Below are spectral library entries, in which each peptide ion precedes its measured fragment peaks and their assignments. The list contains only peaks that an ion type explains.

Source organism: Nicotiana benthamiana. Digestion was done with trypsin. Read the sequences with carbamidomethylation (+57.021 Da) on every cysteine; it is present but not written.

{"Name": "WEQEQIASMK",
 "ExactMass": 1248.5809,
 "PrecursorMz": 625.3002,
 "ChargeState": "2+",
 "moz": [316.13, 365.18, 436.21, 444.18, 499.25, 549.31, 616.78, 684.26, 806.41, 916.45, 934.47, 1063.51],
 "abundance": [11, 45, 19, 13, 15, 32, 85, 25, 56, 44, 100, 79],
 "annotation": ["b2", "y3", "y4", "b3", "internal QEQI", "y5", "parent-NH3^2", "b5-NH3", "y7", "y8-H2O", "y8", "y9"]}
Certainty: 99%